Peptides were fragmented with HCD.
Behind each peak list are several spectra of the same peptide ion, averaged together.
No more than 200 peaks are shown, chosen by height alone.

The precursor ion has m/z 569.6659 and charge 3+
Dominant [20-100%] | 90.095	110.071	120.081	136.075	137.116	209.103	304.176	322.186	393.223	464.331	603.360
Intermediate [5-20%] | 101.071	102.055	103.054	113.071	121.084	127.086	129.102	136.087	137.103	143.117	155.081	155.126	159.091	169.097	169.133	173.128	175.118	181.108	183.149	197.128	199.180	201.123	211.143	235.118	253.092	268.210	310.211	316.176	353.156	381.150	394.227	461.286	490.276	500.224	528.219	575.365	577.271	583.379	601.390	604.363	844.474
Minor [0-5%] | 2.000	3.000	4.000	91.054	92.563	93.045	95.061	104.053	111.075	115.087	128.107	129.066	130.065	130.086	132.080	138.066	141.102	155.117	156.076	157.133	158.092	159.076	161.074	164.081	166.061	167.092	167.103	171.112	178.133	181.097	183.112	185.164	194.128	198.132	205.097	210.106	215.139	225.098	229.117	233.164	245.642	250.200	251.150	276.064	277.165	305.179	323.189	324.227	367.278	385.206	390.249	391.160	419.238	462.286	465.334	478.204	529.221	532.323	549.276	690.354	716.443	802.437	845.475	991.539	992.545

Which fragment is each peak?
101.07 GA-CO internal, 110.07 imm. H, 111.08 imm. H isotope, 120.08 imm. F, 121.08 imm. F isotope, 129.07 GA internal, 137.12 y1-H2O, 141.10 AP-CO internal, 155.13 y1, 169.10 AP internal, 169.13 PV-CO internal, 181.11 a2, 183.15 PL-CO internal, 197.13 PV internal, 198.13 PV internal isotope, 205.10 FG internal, 209.10 b2, 210.11 b2 isotope, 211.14 PL internal, 225.10 DH-CO internal, 235.12 HP internal, 245.64 b5 2+, 250.20 y2-H2O, 253.09 DH internal, 268.21 y2, 304.18 b3-H2O, 305.18 b3-H2O isotope, 310.21 PVL internal, 322.19 b3, 323.19 b3 isotope, 324.23 PLL internal, 367.28 y3, 381.15 GADH internal, 391.16 FGAD internal, 393.22 b4, 394.23 b4 isotope, 462.29 a5, 464.33 y4, 465.33 y4 isotope, 490.28 b5, 575.37 a6, 601.39 y5, 603.36 b6, 604.36 b6 isotope, 716.44 b7, 844.47 y8, 845.48 y8 isotope

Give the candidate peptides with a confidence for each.
HAIAPLLFGADHPVLK[Label:13C(6)15N(2)] (confidence 0.99)

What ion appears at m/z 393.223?
What appears at m/z 393.223 is b4, namely the first 4 residues (HAIA), charge 1+.

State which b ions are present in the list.
b2, b3, b4, b5, b6 and b7.

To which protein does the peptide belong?
Aromatic-amino-acid aminotransferase (tyrB, P04693), residues 77 to 92.